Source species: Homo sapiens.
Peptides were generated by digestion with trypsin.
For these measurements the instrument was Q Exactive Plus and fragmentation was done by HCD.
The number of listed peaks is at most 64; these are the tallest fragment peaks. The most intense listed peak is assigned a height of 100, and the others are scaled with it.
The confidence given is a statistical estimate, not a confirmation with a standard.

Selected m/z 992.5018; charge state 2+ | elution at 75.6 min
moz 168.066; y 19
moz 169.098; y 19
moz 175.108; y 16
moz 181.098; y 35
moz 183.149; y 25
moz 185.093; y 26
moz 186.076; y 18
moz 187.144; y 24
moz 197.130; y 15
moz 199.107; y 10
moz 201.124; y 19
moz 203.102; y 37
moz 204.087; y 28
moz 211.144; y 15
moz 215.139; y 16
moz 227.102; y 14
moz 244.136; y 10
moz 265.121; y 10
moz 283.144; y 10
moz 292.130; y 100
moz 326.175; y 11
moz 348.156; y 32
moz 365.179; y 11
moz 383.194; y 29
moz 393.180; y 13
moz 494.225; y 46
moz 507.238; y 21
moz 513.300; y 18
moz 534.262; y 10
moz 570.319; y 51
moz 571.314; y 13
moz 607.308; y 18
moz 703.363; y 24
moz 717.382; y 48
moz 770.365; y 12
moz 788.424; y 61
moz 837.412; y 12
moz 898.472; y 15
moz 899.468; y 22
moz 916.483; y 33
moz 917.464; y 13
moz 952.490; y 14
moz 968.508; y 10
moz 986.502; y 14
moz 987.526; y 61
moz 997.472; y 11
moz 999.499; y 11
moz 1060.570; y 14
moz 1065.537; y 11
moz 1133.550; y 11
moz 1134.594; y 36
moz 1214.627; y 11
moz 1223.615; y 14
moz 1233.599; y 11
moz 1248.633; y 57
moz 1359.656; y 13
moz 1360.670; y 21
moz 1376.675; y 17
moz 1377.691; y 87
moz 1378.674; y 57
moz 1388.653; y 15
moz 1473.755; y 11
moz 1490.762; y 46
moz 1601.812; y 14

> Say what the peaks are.
513.300 -> y4; 570.319 -> y5 +G; 717.382 -> y6 +F; 788.424 -> y7 +A; 916.483 -> y8 +Q; 987.526 -> y9 +A; 1134.594 -> y10 +F; 1248.633 -> y11 +N; 1377.691 -> y12 +E; 1490.762 -> y13 +I; 203.102 -> b2 +TT; 494.225 -> b4 +YQ; 607.308 -> b5 +I; 997.472 -> b8 +ENF; 898.472 -> y8-H2O; 899.468 -> y8-NH3; 1359.656 -> y12-H2O; 1360.670 -> y12-NH3; 1473.755 -> y13-NH3; 1601.812 -> y14-NH3; 185.093 -> b2-H2O; 348.156 -> b3-H2O; 175.108 -> a2; 265.121 -> internal TY; 292.130 -> internal YQ; 393.180 -> internal TYQ

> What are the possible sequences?
TTYQIENFAQAFGSQFK[Label:2H(4)] (probable, 90%)